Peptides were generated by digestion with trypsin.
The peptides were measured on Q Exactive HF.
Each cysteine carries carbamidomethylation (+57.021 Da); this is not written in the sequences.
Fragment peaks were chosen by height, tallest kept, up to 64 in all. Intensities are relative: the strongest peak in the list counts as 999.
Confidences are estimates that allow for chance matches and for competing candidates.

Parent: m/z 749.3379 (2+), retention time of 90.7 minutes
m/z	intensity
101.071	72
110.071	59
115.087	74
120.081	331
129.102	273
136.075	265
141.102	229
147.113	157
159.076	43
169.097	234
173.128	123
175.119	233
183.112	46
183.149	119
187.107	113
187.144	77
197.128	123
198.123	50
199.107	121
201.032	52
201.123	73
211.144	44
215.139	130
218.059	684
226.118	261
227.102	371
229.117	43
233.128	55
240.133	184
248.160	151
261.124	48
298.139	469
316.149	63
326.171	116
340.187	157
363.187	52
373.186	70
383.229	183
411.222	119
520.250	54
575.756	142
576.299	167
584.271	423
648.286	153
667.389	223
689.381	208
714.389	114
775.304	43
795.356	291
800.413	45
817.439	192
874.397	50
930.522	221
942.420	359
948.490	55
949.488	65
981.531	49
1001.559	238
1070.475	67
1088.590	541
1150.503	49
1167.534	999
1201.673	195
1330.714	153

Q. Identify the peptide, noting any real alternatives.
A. {"GCIPQFFCAQNR": 0.99}

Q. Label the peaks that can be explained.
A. 175.119: y1, 648.286: y5, 795.356: y6, 942.420: y7, 1070.475: y8, 1167.534: y9, 584.271: y9++, 218.059: b2, 1150.503: y9-NH3, 575.756: y9-NH3++, 373.186: int. PQF, 520.250: int. PQFF, 101.071: imm Q, 120.081: imm F
Further peaks fit a co-eluting peptide: APEISALQINVDTK, charge 2, m/z 749.91; its peaks: 147.113: y1, 169.097: b2, 248.160: y2, 298.139: b3, 363.187: y3, 411.222: b4, 576.299: y5, 689.381: y6, 817.439: y7, 930.522: y8, 1001.559: y9, 1088.590: y10, 1201.673: y11, 1330.714: y12